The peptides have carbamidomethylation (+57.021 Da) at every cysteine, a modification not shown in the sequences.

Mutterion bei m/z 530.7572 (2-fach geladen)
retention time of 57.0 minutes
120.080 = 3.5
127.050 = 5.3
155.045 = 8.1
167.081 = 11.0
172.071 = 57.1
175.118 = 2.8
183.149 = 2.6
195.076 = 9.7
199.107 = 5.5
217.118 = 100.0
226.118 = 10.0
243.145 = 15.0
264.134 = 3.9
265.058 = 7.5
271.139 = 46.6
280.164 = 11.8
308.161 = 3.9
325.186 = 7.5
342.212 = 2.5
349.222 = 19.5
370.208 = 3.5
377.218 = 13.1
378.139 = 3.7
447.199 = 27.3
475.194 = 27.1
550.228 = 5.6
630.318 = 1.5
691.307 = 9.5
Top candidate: GNVVPS(+79.97)PLPT, probability 65%
Measured neutral mass: 1059.500 Da
Annotated peaks:
217.118	y2
691.307	y6
172.071	b2
271.139	b3
370.208	b4
199.107	y2-H2O
155.045	b2-NH3
243.145	a3
342.212	a4
265.058	PS(+79.97) internal
378.139	S(+79.97)PL internal
475.194	PS(+79.97)PL internal

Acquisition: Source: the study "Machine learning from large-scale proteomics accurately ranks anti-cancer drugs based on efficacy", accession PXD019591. Sample from Homo sapiens. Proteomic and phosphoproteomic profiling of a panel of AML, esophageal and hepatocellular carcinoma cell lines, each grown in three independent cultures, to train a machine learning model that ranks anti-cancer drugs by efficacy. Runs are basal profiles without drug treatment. Peptides were generated by digestion with trypsin. Instrument = Q Exactive Plus.